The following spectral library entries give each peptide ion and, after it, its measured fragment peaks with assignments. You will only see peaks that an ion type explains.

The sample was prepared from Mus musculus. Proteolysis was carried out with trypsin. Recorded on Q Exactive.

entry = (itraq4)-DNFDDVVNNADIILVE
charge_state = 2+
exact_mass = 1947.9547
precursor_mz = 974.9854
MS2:
120.081, 18 (Imm-F)
145.109, 17 (whole tag)
148.060, 8 (y1+)
247.128, 10 (y2+)
415.158, 19 (NNAD internal)
493.254, 7 (a3+)
636.277, 23 (b4+)
751.302, 100 (b5+)
850.370, 73 (b6+)
949.438, 55 (b7+)
1063.482, 13 (b8+)
1363.586, 22 (b11+)
END
Confidence: 99%

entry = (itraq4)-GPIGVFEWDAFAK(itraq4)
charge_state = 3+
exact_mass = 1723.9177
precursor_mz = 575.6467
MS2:
120.081, 94 (Imm-F)
145.108, 23 (whole tag)
159.092, 72 (Imm-W)
277.117, 15 (FE internal)
291.215, 100 (y1+)
302.113, 10 (WD internal)
362.252, 67 (y2+)
384.273, 14 (a3+)
412.267, 22 (b3+)
469.289, 70 (b4+)
509.321, 45 (y3+)
540.363, 17 (a5+)
568.358, 72 (b5+)
580.358, 36 (y4+)
687.430, 9 (a6+)
695.385, 28 (y5+)
715.426, 30 (b6+)
844.469, 40 (b7+)
END
Confidence: 99%

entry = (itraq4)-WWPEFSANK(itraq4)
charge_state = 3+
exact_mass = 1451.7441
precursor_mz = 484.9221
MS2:
120.081, 100 (Imm-F)
131.082, 12 (SA-CO internal)
145.108, 29 (whole tag)
159.076, 5 (SA internal)
159.092, 5 (Imm-W)
227.103, 10 (PE internal)
291.215, 43 (y1+)
331.188, 43 (b1+)
388.232, 20 (y2-NH3+)
405.258, 59 (y2+)
413.182, 6 (WPE internal)
476.295, 35 (y3+)
517.268, 51 (b2+)
546.300, 5 (y4-NH3+)
563.327, 37 (y4+)
710.397, 9 (y5+)
715.367, 6 (a4+)
743.364, 32 (b4+)
END
Confidence: 99%

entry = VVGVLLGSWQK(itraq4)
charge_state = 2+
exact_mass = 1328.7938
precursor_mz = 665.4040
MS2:
145.109, 55 (whole tag)
159.092, 19 (Imm-W)
171.149, 72 (a2+)
199.144, 41 (b2+)
256.165, 94 (b3+)
270.181, 30 (GVL internal)
291.215, 96 (y1+)
327.239, 27 (a4+)
355.233, 13 (b4+)
369.249, 22 (VGVL internal)
401.264, 14 (y2-H2O+)
402.246, 28 (y2-NH3+)
419.273, 29 (y2+)
605.356, 28 (y3+)
692.385, 25 (y4+)
749.407, 100 (y5+)
862.491, 57 (y6+)
975.576, 51 (y7+)
1131.665, 20 (y9+)
END
Confidence: 99%

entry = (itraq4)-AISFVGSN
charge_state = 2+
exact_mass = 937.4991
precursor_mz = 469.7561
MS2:
120.081, 54 (Imm-F)
133.061, 100 (y1+)
145.108, 36 (whole tag)
203.066, 23 (y2-NH3+)
216.145, 32 (b1+)
220.093, 19 (y2+)
259.104, 28 (y3-H2O+)
329.231, 41 (b2+)
398.252, 78 (b3-H2O+)
416.262, 62 (b3+)
535.337, 42 (a4+)
545.320, 83 (b4-H2O+)
563.331, 40 (b4+)
END
Confidence: 99%